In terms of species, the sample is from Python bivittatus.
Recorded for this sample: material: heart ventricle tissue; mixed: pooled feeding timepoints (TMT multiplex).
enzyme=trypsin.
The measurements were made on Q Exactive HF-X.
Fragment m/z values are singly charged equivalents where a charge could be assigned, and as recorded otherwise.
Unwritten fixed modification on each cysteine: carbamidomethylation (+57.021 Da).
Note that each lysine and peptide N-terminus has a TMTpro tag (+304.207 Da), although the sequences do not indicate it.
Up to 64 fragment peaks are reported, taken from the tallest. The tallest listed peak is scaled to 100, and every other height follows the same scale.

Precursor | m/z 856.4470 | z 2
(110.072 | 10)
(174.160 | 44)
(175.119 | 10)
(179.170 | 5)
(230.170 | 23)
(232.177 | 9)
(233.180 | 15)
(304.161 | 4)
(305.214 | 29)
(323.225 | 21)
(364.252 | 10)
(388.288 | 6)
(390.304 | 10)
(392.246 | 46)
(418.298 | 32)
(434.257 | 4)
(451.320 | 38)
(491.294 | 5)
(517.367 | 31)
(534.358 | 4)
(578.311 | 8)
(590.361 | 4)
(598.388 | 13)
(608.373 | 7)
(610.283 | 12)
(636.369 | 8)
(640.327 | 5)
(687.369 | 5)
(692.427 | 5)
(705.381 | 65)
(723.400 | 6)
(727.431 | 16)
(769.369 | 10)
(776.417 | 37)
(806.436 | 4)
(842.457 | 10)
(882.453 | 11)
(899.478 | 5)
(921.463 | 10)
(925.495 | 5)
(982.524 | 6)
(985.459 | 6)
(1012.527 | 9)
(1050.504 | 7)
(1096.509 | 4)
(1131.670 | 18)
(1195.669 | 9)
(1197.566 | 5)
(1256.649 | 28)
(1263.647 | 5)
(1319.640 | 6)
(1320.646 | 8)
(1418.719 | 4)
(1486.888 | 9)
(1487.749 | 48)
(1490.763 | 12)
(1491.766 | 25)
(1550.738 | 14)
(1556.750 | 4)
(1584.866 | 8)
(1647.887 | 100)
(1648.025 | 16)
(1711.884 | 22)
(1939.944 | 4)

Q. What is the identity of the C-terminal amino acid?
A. Lysine [K].

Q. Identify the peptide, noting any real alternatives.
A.
1. SPFSM[Oxidation]DEFK - 0.99

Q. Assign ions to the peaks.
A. 451.320 = y1, 598.388 = y2, 727.431 = y3, 842.457 = y4, 1320.646 = y8, 392.246 = b1, 636.369 = b3, 723.400 = b4, 985.459 = b6, 925.495 = y5-CH4SO, 1012.527 = y6-CH4SO, 1256.649 = y8-CH4SO, 806.436 = b5-CH4SO, 921.463 = b6-CH4SO, 1050.504 = b7-CH4SO, 364.252 = a1, 608.373 = a3, 1711.884 = parent, 305.214 = whole tag

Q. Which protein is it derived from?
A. Elongation factor 1-gamma isoform X1 (EEF1G, A0A9F2R988), residues 281 to 289.

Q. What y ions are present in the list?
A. y1, y2, y3, y4 and y8.

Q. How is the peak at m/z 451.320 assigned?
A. m/z 451.320 is labelled y1, which refers to the last residue (K), charge 1+.